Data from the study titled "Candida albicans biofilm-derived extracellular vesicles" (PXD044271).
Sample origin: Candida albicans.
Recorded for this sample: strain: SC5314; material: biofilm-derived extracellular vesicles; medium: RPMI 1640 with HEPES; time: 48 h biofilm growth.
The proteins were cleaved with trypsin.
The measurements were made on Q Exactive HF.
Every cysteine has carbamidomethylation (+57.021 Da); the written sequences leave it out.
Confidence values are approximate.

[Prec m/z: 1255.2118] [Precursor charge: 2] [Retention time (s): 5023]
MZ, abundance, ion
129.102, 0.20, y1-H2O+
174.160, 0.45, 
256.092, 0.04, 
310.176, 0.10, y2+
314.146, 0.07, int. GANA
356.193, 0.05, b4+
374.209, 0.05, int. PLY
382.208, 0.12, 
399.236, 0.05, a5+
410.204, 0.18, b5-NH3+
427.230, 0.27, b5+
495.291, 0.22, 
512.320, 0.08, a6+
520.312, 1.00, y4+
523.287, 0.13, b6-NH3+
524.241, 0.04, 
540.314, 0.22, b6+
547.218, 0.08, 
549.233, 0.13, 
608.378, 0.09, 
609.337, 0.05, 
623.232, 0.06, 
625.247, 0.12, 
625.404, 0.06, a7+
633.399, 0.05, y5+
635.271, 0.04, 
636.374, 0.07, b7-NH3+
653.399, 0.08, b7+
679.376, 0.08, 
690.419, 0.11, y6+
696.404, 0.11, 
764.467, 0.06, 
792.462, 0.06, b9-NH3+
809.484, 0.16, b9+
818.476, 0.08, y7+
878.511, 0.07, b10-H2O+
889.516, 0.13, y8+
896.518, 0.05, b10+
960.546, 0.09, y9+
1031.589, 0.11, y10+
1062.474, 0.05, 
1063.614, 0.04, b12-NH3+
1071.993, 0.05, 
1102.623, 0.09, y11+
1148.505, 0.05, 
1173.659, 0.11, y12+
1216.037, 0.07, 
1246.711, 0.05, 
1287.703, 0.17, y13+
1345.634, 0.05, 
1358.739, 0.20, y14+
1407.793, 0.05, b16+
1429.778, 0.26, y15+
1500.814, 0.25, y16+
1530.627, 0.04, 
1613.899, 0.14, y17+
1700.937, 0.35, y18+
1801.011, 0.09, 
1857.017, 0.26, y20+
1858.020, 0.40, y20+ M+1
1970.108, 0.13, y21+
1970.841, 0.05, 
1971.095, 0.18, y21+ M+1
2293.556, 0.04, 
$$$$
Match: LGANAILGVSLAAANAAAAAQGIPLYK [0.99]
Mods: none | Formula: C113H189N31O33 | Intensity explained: 73% | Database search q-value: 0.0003 | Protein: Enolase 1 (ENO1, P30575) | Protein's organism: Candida albicans | Precursor neutral mass: 2508.409 Da